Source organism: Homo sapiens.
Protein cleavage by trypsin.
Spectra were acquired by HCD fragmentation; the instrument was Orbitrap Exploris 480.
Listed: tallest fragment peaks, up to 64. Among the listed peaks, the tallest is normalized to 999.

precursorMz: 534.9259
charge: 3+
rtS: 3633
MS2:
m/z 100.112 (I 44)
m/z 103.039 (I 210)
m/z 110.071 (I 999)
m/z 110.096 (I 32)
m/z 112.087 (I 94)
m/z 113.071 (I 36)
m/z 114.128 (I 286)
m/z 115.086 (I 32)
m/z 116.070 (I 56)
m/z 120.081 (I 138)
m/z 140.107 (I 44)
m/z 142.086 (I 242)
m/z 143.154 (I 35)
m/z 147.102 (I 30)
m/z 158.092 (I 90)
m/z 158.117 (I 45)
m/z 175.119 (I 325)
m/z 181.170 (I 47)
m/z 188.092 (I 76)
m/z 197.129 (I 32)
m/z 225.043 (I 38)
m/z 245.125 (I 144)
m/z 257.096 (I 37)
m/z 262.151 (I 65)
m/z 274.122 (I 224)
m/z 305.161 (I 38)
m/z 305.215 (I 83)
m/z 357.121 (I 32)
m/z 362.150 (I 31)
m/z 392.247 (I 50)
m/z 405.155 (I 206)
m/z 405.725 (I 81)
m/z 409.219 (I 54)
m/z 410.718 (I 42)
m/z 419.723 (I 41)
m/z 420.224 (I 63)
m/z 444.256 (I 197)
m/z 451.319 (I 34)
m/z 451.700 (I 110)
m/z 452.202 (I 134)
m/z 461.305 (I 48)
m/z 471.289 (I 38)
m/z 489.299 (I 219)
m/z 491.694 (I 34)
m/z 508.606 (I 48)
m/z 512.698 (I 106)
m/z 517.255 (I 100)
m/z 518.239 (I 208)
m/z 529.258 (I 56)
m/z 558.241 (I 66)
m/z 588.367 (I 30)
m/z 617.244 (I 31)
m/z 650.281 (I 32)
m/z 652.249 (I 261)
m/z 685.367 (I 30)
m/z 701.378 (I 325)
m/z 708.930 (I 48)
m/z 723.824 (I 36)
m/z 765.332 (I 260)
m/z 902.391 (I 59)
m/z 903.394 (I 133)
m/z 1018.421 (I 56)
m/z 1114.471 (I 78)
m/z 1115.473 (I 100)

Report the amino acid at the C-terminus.
Arginine, symbol R.

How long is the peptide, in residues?
The peptide is 10 residues long.

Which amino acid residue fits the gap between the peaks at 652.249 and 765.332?
The match is leucine or isoleucine (L/I): gap 113.083, residue mass 113.084.

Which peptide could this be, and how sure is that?
[TMTpro]-PSPDHLY[Phospho]SFR (confidence 99%)

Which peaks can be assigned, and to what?
110.071 immonium H; 112.087 immonium R-NH3; 120.081 immonium F; 158.092 y1-NH3; 175.119 y1; 305.161 y2-NH3; 305.215 intact tag; 357.121 internal LY[Phospho]; 409.219 y3; 410.718 b5-H2O^2; 419.723 b5^2; 451.700 y6^2; 461.305 a2; 471.289 b2-H2O; 489.299 b2; 652.249 y4; 701.378 b4; 765.332 y5; 902.391 y6; 1114.471 y8; 1115.473 y8 isotope

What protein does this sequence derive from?
Actin filament-associated protein 1-like 2 (AFAP1L2, Q8N4X5), residues 407 to 416.

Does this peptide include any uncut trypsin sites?
There are none.

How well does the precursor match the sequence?
theoretical_mz=534.9261; error=-0.3 ppm.

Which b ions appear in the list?
b2, b4 and b5.